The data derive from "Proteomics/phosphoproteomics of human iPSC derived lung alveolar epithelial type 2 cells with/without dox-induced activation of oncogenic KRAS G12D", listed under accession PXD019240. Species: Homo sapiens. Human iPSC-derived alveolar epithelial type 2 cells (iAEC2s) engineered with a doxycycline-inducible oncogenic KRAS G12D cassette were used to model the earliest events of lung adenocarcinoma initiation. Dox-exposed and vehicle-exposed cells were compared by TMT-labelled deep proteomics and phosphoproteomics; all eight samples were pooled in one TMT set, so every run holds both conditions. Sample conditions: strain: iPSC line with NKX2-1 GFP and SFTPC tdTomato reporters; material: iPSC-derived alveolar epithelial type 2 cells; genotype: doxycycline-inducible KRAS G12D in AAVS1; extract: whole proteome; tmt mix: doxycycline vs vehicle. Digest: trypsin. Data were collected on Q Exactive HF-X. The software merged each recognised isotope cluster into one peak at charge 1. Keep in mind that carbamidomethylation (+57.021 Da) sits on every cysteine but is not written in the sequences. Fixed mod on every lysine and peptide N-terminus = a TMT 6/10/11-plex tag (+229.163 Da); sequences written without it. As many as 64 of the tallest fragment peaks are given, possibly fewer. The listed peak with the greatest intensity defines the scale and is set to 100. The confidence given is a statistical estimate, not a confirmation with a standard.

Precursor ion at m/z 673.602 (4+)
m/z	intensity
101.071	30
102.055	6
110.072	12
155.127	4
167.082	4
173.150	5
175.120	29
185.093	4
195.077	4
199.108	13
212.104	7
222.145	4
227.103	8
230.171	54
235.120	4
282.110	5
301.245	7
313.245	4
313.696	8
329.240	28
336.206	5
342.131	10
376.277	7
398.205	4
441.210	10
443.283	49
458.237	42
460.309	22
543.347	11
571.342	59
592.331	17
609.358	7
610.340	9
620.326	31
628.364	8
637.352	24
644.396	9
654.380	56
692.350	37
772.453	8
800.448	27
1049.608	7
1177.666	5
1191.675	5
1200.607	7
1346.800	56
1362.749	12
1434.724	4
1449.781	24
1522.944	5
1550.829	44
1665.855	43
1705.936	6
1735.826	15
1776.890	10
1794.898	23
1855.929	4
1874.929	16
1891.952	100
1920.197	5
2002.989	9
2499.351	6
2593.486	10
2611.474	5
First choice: VNQTQPEDTSGQQKPHPGER, 99%
Modified residues: only the fixed ones; Formula: C107[13C]8H185N33[15N]2O39; Theoretical neutral mass: 2690.3778 Da; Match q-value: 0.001
Explained peaks: 175.120 y1 | 458.237 y4 | 692.350 y6 | 1049.608 y7 | 1177.666 y8 | 1362.749 y10 | 1449.781 y11 | 1550.829 y12 | 1665.855 y13 | 1794.898 y14 | 1891.952 y15 | 329.240 b1 | 443.283 b2 | 571.342 b3 | 800.448 b5 | 441.210 y4-NH3 | 1776.890 y14-H2O | 1874.929 y15-NH3 | 2002.989 y16-NH3 | 654.380 b4-H2O | 301.245 a1 | 543.347 a3 | 772.453 a5 | 199.108 PE-CO internal | 227.103 PE internal | 235.120 PH internal | 342.131 PED internal | 101.071 immonium Q | 102.055 immonium E | 110.072 immonium H | 230.171 intact tag